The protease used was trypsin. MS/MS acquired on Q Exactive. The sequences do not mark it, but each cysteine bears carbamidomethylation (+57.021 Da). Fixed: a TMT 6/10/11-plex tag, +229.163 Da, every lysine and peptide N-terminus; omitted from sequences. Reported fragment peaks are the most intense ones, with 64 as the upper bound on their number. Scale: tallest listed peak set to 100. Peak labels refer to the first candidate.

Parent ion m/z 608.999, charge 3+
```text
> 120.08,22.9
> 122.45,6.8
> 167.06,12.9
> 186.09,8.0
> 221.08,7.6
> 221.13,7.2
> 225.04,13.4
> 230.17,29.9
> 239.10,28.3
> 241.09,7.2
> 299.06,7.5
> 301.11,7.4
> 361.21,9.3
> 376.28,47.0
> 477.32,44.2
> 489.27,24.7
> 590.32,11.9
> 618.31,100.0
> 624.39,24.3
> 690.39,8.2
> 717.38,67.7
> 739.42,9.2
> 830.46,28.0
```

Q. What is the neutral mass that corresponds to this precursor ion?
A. 1823.975 Da [(m/z − 1.00728) × 3].

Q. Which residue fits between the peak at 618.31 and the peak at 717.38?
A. The two peaks differ by 99.07; this matches valine (V), residue mass 99.07.

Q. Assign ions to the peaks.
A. 376.28 = y1 +K; 477.32 = y2 +T; 624.39 = y3 +F; 739.42 = y4 +D; 361.21 = b1 +M; 489.27 = b2 +Q; 618.31 = b3 +E; 717.38 = b4 +V; 830.46 = b5 +L; 590.32 = a3; 186.09 = int. GQ; 301.11 = int. GQD; 120.08 = immonium F; 230.17 = tag ion

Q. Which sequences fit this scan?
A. MQEVLAGQDFTK [secure]

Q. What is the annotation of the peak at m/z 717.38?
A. m/z 717.38 is identified as b4, representing the first 4 residues (MQEV), charge 1+.

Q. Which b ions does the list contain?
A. b1, b2, b3, b4 and b5.

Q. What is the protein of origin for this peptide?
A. EH domain-containing protein 1 (ehd1b, Q66HW2), residues 358 to 369.

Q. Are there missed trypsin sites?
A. None.